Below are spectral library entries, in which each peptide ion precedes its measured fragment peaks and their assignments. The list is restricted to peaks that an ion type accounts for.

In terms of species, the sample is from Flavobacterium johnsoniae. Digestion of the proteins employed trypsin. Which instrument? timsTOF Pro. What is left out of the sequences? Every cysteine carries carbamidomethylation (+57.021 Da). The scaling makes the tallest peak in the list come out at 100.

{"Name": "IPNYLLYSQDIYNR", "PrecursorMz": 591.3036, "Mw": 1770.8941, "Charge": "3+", "peaks": {"452.22": [54, "y3"], "460.26": [9, "a4"], "488.25": [25, "b4"], "548.29": [6, "y4-17"], "565.31": [63, "y4"], "601.34": [52, "b5"], "663.31": [7, "y5-17"], "680.34": [100, "y5"], "714.42": [53, "b6"], "764.40": [11, "internal PNYLLY"], "790.38": [6, "y6-18"], "791.37": [20, "y6-17"], "808.40": [25, "y6"], "849.49": [8, "a7"], "877.48": [14, "b7"], "895.43": [26, "y7"]}}
Estimated probability: 99%

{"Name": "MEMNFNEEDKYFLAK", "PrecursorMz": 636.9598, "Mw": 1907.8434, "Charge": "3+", "peaks": {"233.10": [9, "a2"], "424.22": [6, "internal YFL"], "478.30": [9, "y4"], "631.28": [7, "p-17^3"], "693.84": [16, "y11-17^2"], "750.85": [22, "y12-17^2"], "759.37": [13, "y12^2"], "769.45": [12, "y6"], "815.88": [6, "y13-18^2"], "884.49": [17, "y7"], "1256.61": [8, "y10"], "1403.69": [38, "y11"], "1648.77": [100, "y13"], "1777.81": [66, "y14"]}}
Estimated probability: 99%

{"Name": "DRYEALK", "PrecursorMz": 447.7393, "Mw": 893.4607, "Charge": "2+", "peaks": {"255.10": [4, "b2-17"], "407.20": [3, "a3"], "435.20": [1, "b3"], "520.25": [5, "internal RYEA"], "536.25": [15, "a4"], "547.22": [4, "b4-17"], "564.24": [42, "b4"], "607.28": [22, "a5"], "618.26": [7, "b5-17"], "623.33": [3, "y5"], "635.28": [100, "b5"], "720.37": [46, "a6"], "748.37": [17, "b6"], "779.44": [8, "y6"], "894.47": [50, "p"]}}
Estimated probability: 99%